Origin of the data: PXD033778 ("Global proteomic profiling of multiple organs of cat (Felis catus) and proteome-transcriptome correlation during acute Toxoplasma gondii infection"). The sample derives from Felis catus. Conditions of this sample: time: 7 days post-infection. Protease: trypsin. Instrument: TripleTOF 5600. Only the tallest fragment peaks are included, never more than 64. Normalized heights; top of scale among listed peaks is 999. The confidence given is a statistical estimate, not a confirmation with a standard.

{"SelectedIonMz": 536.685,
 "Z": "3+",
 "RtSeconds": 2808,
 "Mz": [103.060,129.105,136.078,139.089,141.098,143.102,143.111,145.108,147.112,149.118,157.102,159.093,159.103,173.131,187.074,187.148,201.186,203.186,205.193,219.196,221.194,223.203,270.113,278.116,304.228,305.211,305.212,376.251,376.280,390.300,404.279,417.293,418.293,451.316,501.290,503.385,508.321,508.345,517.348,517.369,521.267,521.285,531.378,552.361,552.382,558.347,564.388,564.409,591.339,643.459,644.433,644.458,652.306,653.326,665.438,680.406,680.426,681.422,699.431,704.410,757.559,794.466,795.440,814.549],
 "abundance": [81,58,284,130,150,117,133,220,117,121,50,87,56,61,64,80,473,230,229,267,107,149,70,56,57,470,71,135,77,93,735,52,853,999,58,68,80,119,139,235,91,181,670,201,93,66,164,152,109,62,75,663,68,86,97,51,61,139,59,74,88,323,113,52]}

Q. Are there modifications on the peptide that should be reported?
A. Yes. On the peptide: an iTRAQ 8-plex tag on the N-terminus and an iTRAQ 8-plex tag on K9.

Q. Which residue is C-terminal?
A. K, lysine.

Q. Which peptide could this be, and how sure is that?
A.
#1 (itraq8)-LILIGETIK(itraq8) (secure, 99%)

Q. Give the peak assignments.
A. {"y1+": 451.316, "y2+": 564.409, "y3+": 665.438, "b1+": 418.293, "b2+": 531.378, "b3+": 644.458, "b4+": 757.559, "a1+": 390.300, "a2+": 503.385, "tag ion": 305.211}

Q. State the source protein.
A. Prostaglandin G/H synthase 2 (PTGS2, A0ABI7WAQ2), residues 320 to 328 (other genes whose proteins hold it: 1).